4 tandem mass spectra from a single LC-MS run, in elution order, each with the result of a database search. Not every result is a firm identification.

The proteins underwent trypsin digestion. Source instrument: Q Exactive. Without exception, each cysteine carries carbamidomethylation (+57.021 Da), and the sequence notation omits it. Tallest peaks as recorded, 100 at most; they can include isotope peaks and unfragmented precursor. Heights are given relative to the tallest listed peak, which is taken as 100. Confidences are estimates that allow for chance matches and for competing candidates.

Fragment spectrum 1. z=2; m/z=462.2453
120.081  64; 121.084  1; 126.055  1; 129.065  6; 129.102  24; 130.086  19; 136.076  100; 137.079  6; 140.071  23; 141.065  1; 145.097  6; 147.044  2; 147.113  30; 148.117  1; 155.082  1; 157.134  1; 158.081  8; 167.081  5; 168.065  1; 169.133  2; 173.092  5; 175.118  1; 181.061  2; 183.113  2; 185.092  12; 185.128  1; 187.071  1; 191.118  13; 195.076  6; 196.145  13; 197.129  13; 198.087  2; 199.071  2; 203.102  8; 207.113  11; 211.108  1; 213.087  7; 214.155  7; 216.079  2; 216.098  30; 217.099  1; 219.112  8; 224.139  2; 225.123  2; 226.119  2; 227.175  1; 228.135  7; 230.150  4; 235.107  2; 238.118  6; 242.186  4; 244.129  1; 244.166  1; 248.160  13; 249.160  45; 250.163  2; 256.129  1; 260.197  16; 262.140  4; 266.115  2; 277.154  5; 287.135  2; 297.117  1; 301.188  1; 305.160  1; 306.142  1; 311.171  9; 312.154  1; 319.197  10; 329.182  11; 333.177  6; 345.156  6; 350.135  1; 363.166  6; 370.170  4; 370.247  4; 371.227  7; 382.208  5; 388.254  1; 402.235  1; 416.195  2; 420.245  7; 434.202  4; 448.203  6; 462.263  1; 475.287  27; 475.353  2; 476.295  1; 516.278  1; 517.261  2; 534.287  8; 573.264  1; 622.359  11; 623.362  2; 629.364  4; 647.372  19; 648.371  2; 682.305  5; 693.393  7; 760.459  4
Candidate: ETAFSQIK
Reliability: good, 95%
Molecular formula: C41H66N10O14
Precursor mass error: +0.1 ppm
Ion assignments: {"120.081": "immonium F", "121.084": "immonium F+i", "129.102": "y1-18", "130.086": "y1-17", "147.113": "y1", "148.117": "y1+i", "203.102": "a2", "213.087": "b2-18", "242.186": "y2-18", "260.197": "y2", "311.171": "internal SQI-18", "329.182": "internal SQI", "345.156": "internal FSQ-18", "363.166": "internal FSQ", "370.247": "y3-18", "371.227": "y3-17", "388.254": "y3", "434.202": "internal AFSQ", "475.287": "y4", "476.295": "y4+i", "622.359": "y5", "623.362": "y5+i", "693.393": "y6"}

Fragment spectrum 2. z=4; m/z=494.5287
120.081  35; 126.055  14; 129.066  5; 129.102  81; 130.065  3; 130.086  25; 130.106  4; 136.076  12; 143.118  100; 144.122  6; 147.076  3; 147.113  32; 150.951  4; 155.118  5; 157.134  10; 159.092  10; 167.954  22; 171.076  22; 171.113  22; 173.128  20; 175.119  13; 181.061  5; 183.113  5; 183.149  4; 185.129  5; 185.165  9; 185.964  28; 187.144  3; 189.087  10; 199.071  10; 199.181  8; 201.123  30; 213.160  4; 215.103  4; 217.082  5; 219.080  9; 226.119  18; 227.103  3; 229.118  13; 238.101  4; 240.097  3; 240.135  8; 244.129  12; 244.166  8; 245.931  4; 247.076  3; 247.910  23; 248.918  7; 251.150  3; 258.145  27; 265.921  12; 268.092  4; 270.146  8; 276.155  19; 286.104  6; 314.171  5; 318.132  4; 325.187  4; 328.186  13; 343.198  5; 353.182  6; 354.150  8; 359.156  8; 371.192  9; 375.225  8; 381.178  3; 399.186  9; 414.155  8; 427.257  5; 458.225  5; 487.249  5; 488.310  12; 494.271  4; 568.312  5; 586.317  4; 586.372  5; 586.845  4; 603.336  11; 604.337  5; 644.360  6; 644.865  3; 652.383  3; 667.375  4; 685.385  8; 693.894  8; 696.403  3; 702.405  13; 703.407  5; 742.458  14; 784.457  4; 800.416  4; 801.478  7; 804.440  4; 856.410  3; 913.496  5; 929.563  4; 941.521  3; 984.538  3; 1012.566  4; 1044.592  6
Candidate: KDVVETQVGYSWLPLLK
Reliability: tentative, 40%
Other possibilities: EAIQRFDNLRMLIVEK (speculative, 20%)
Another sequence also explains some of the peaks.
Ion assignments under the best match: {"129.102": "y1-18", "130.086": "y1-17", "130.106": "y1-18+i", "136.076": "immonium Y", "147.113": "y1", "159.092": "immonium W", "187.144": "y3^2", "226.119": "b2-18", "227.103": "b2-17", "244.129": "b2", "325.187": "b3-18", "343.198": "b3", "693.894": "y12-18^2", "800.416": "b7"}

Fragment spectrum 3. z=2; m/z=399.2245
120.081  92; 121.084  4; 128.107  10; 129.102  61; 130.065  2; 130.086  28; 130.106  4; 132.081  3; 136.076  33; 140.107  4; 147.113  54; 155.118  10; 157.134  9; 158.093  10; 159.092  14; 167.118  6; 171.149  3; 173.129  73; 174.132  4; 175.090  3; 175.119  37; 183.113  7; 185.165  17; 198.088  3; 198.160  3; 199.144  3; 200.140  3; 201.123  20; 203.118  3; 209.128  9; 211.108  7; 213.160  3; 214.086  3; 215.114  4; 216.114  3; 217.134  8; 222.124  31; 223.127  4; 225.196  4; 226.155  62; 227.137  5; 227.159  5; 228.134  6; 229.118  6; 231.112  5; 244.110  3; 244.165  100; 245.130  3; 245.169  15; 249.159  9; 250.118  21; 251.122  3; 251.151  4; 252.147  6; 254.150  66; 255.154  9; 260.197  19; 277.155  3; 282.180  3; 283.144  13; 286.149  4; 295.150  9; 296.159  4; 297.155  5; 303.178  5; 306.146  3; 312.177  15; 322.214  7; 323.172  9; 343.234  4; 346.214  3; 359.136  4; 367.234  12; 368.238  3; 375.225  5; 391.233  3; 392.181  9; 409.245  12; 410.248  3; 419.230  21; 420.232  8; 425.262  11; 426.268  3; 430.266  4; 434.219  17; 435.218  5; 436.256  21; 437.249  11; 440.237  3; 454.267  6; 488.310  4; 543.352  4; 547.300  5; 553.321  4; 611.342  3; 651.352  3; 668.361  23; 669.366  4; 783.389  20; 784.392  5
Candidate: LHIMAGR
Reliability: speculative, 30%
Ion assignments: {"158.093": "y1-17", "175.119": "y1", "215.114": "y2-17", "251.151": "b2", "286.149": "y3-17", "303.178": "y3", "434.219": "y4", "435.218": "y4+i", "547.300": "y5"}

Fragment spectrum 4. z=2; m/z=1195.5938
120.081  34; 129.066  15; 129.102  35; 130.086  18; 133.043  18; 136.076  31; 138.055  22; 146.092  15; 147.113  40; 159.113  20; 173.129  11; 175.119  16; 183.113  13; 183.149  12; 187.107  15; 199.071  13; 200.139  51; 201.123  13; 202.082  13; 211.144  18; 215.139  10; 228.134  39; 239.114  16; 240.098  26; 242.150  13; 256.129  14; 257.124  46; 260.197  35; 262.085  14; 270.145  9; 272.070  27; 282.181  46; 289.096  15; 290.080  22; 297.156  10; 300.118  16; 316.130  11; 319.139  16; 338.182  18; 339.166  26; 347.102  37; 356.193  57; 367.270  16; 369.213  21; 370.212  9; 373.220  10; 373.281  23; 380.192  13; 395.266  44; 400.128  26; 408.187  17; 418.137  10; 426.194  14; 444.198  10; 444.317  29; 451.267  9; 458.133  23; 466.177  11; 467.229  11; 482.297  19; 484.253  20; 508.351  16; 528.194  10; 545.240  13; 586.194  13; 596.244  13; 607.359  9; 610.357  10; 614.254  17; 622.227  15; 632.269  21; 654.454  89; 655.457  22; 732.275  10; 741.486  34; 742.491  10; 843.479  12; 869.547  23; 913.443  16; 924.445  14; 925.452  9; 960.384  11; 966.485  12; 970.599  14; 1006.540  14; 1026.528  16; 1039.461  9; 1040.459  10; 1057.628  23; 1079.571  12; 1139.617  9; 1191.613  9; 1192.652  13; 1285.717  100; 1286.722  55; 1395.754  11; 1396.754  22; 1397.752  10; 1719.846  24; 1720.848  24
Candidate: NLQQCEGFQPMSTGASPLALIK
Reliability: firm, 99%
Molecular formula: C103H168N28O33S2
Precursor mass error: -1.7 ppm
Ion assignments: {"120.081": "immonium F", "129.102": "y1-18", "130.086": "y1-17", "133.043": "immonium C(cam)", "147.113": "y1", "200.139": "a2", "228.134": "b2", "256.129": "internal ASP", "260.197": "y2", "282.181": "internal PLA", "316.130": "internal PMS", "338.182": "b3-18", "339.166": "b3-17", "347.102": "internal CEG", "356.193": "b3", "369.213": "internal ASPL", "373.281": "y3", "395.266": "internal PLAL", "400.128": "internal QCE-18", "418.137": "internal QCE", "444.317": "y4", "467.229": "b4-17", "484.253": "b4", "508.351": "internal PLALI", "545.240": "internal PMSTGA", "654.454": "y6", "655.457": "y6+i", "741.486": "y7", "742.491": "y7+i", "869.547": "y9", "960.384": "b8-17", "970.599": "y10", "1057.628": "y11", "1285.717": "y13", "1286.722": "y13+i", "1395.754": "y14-18", "1396.754": "y14-17", "1397.752": "y14-17+i"}